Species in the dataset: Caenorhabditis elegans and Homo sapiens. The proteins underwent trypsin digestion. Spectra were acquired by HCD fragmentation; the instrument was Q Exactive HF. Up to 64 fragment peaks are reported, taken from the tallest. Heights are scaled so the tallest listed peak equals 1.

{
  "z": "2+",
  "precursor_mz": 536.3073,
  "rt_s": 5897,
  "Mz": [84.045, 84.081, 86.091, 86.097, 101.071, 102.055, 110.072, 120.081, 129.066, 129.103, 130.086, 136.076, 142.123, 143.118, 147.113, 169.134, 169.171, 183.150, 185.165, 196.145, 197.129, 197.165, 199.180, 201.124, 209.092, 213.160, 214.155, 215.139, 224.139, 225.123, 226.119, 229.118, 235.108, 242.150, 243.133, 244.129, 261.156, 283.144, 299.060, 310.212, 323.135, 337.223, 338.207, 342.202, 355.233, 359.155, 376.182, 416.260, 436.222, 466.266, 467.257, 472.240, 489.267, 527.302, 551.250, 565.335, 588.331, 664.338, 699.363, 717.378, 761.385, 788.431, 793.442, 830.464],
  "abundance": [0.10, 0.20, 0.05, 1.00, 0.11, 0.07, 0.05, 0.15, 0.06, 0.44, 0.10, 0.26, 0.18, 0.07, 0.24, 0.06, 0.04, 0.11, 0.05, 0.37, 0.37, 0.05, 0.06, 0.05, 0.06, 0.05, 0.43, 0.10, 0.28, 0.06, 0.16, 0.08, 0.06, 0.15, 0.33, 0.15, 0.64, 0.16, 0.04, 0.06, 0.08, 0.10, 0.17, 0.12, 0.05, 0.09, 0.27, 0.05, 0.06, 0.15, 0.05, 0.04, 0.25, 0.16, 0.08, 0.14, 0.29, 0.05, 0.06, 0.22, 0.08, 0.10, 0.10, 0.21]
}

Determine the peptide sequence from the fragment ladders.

The precursor sits at m/z 536.3073 with charge 2+, so the neutral mass is 1070.600 Da.

y series | from C-terminus | start H2O + H+ (19.018):
y1 147.113: +128.095 = K
y2 261.156: +114.043 = N
y3 376.182: +115.026 = D
y4 489.267: +113.085 = L/I
y5 588.331: +99.064 = V
y6 717.378: +129.047 = E
y7 830.464: +113.086 = L/I
What remains between the final y ion and the whole peptide (MH+)? 241.14 = a mass that would fit L/I + Q

The b-ion series, read from the N-terminus, with a start of 1.007 (one proton):
b2 242.150: +241.143 = a mass that would fit L/I + Q
b3 355.233: +113.083 = L/I

Together the steps give <241.143>LEVLDNK, with each open stretch written as its mass. Leu and Ile weigh the same, so both are written L.

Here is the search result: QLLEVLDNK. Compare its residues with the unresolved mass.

241.143: QL, 241.143 by calculation
Total: 1070.597 Da calculated, 1070.600 Da from the precursor.

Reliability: high, 99%
Peak identities: 84.045 = imm(E-H2O), 84.081 = imm(K-NH3), 86.097 = imm(L/I), 101.071 = a1, 102.055 = imm(E), 129.103 = y1-H2O, 130.086 = y1-NH3, 147.113 = y1, 185.165 = int. VL-CO, 201.124 = int. EV-CO, 213.160 = int. VL, 214.155 = a2, 215.139 = int. LE-CO, 224.139 = b2-H2O, 225.123 = b2-NH3, 229.118 = int. EV, 242.150 = b2, 243.133 = int. LE, 244.129 = y2-NH3, 261.156 = y2, 337.223 = b3-H2O, 338.207 = b3-NH3, 342.202 = int. LEV, 355.233 = b3, 359.155 = y3-NH3, 376.182 = y3, 466.266 = b4-H2O, 472.240 = y4-NH3, 489.267 = y4, 527.302 = precursor-H2O(2+), 565.335 = b5-H2O, 588.331 = y5, 699.363 = y6-H2O, 717.378 = y6, 793.442 = b7-H2O, 830.464 = y7